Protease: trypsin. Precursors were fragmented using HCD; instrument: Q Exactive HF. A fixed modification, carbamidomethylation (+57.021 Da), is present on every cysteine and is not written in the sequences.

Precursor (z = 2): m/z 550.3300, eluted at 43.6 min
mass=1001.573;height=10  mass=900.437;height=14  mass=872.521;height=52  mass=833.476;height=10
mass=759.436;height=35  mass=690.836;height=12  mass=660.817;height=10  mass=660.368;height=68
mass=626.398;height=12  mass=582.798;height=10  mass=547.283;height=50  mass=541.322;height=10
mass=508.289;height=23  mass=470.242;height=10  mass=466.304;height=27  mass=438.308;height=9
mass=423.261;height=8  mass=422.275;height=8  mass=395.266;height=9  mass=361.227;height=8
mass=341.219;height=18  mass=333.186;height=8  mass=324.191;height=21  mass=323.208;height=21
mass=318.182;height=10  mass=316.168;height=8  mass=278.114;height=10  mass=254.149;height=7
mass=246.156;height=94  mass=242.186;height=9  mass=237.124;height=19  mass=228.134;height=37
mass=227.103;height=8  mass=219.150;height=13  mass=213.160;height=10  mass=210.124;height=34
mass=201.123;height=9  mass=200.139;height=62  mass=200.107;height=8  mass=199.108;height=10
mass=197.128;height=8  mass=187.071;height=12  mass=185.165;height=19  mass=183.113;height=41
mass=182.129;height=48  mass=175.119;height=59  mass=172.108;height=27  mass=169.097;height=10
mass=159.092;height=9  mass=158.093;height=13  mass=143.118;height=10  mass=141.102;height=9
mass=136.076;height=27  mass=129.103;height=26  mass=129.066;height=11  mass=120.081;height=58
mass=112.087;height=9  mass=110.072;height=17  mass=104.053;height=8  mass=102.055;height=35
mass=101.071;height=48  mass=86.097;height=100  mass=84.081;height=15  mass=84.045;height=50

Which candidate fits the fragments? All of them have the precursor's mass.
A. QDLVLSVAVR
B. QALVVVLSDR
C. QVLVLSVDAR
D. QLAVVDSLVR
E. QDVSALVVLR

C, i.e. QVLVLSVDAR. The b and y ions that match come to 1 for A, 2 for B, 8 for C, 1 for D and 1 for E.

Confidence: very high
Ions assigned:
86.097 imm. L/I
246.156 y2
660.368 y6
200.139 a2
175.119 y1
872.521 y8
84.045 imm. Q-NH3
547.283 y5
101.071 a1
183.113 LS-H2O internal
228.134 b2
759.436 y7
210.124 b2-H2O
324.191 b3-NH3
323.208 b3-H2O
185.165 VL-CO internal
341.219 b3
158.093 y1-NH3
187.071 DA internal
213.160 VL internal
541.322 precursor-H2O++
112.087 imm. R-NH3
201.123 LS internal
423.261 b4-NH3
422.275 b4-H2O